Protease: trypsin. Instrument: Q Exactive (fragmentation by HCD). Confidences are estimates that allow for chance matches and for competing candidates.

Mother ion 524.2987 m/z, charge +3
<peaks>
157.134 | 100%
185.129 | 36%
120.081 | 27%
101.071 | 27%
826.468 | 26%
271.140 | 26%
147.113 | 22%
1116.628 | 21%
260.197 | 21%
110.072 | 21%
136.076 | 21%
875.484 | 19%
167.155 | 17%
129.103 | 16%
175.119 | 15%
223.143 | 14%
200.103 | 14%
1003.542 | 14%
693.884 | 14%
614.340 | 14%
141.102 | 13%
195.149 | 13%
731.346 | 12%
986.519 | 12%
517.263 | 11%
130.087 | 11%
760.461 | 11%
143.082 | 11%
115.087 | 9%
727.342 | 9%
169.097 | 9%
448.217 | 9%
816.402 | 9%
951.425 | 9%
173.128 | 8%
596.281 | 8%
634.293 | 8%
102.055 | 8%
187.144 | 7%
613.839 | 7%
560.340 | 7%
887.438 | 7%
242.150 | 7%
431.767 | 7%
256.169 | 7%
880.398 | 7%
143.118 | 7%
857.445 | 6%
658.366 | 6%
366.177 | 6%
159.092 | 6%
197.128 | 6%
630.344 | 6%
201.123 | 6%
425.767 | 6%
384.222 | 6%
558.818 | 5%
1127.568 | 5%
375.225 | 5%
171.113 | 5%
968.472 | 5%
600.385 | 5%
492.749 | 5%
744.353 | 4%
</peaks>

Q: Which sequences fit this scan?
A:
1) AIAAQLQDSLK(cam)DLK [90%]

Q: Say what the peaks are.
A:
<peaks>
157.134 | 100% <a2>
185.129 | 36% <b2>
120.081 | 27% <?>
101.071 | 27% <immonium Q>
826.468 | 26% <?>
271.140 | 26% <AAQ internal>
147.113 | 22% <y1>
1116.628 | 21% <y9>
260.197 | 21% <y2>
110.072 | 21% <?>
136.076 | 21% <?>
875.484 | 19% <y7>
167.155 | 17% <?>
129.103 | 16% <y1-H2O>
175.119 | 15% <?>
223.143 | 14% <?>
200.103 | 14% <AQ internal>
1003.542 | 14% <y8>
693.884 | 14% <y12²⁺>
614.340 | 14% <?>
141.102 | 13% <?>
195.149 | 13% <?>
731.346 | 12% <?>
986.519 | 12% <y8-NH3>
517.263 | 11% <?>
130.087 | 11% <y1-NH3>
760.461 | 11% <y6>
143.082 | 11% <AA internal>
115.087 | 9% <AA-CO internal>
727.342 | 9% <?>
169.097 | 9% <?>
448.217 | 9% <?>
816.402 | 9% <?>
951.425 | 9% <?>
173.128 | 8% <SL-CO internal>
596.281 | 8% <?>
634.293 | 8% <?>
102.055 | 8% <?>
187.144 | 7% <?>
613.839 | 7% <y10-H2O²⁺>
560.340 | 7% <y4>
887.438 | 7% <?>
242.150 | 7% <QL internal>
431.767 | 7% <?>
256.169 | 7% <b3>
880.398 | 7% <?>
143.118 | 7% <?>
857.445 | 6% <?>
658.366 | 6% <y11²⁺>
366.177 | 6% <?>
159.092 | 6% <?>
197.128 | 6% <?>
630.344 | 6% <?>
201.123 | 6% <SL internal>
425.767 | 6% <?>
384.222 | 6% <IAAQ internal>
558.818 | 5% <y9²⁺>
1127.568 | 5% <?>
375.225 | 5% <y3>
171.113 | 5% <?>
968.472 | 5% <?>
600.385 | 5% <?>
492.749 | 5% <?>
744.353 | 4% <?>
</peaks>

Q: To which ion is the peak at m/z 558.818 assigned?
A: Ion: y9²⁺. m/z: 558.818. Corresponds to the last 9 residues (LQDSLKDLK), charge 2+.

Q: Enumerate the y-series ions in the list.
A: y1, y2, y3, y4, y6, y7, y8, y9, y11 and y12.

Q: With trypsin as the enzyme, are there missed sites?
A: No site was missed.

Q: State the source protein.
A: Vinculin (VCL, P12003, Gallus gallus), residues 571 to 584.